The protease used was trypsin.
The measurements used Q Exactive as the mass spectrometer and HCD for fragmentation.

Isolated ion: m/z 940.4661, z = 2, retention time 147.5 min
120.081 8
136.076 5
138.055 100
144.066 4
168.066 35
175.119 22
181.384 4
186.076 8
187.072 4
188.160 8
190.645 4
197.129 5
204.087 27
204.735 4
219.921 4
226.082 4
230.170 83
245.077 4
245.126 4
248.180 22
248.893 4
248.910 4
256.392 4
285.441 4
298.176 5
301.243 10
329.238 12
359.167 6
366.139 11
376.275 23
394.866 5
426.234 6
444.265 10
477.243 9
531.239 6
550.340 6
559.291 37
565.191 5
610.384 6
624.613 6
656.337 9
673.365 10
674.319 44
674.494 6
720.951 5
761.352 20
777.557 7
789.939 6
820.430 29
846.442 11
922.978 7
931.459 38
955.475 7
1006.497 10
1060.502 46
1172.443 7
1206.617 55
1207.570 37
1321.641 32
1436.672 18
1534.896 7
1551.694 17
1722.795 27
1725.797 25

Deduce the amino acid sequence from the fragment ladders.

Precursor record: m/z 940.4661 | charge 2+ | neutral mass 1878.918 Da.

With water plus a proton (19.018) as the starting point, the y ladder from the C-terminus reads:
y1 175.119: +156.101 = R
y? 477.243: +302.124 = a gap, left open
y? 673.365: +196.122 = a gap (could be P + V, in either order)
y? 820.430: +147.065 = F
y? 1006.497: +186.067 = a gap (could be W, or A + D, or E + G, in either order)
y? 1206.617: +200.120 = a gap (could be L/I + S, or T + V, in either order)
y? 1321.641: +115.024 = D
y? 1436.672: +115.031 = D
y? 1551.694: +115.022 = D
From: last y ion; to: whole peptide (MH+); difference: 328.23 = V with the terminal +229.16

Series: b; read from: N-terminus; start: a proton (1.007):
b1 329.238: +328.231 = V with the terminal +229.16
b2 444.265: +115.027 = D
b3 559.291: +115.026 = D
b4 674.319: +115.028 = D
b5 761.352: +87.033 = S
b7 931.459: +170.107 = a gap (could be A + V, or G + L/I, in either order)
b8 1060.502: +129.043 = E
b9 1207.570: +147.068 = F

Across the two ladders, b 761.352 to the complement of y 1006.497: 113.08 = L/I
Across the two ladders, b 931.459 to the complement of y 1006.497: 57.02 = G

These singly charged ions give only part of the sequence: [+229.1629]-VDDDSLGEF[196.122][302.124]R. Read L as L or I.

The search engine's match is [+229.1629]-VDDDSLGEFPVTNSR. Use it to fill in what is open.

PV weighs 196.121, for the gap of 196.122.
TNS weighs 302.123, for the gap of 302.124.
Its calculated mass is 1878.916 Da, and the precursor gives 1878.918.

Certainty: 0.99
Identified fragments:
- cleaved tag, 230.17
- y11, 1206.62
- b8, 1060.50
- b4, 674.32
- b7, 931.46
- b9, 1207.57
- b3, 559.29
- y12, 1321.64
- y7, 820.43
- y1, 175.12
- b5, 761.35
- y13, 1436.67
- y14, 1551.69
- b1, 329.24
- y9, 1006.50
- y6, 673.37
- b2, 444.27
- a1, 301.24
- y6-NH3, 656.34
- y4, 477.24
- imm. F, 120.08
- y3-NH3, 359.17
- internal PVT, 298.18
- internal PV, 197.13
- y2-NH3, 245.13
- internal GE, 187.07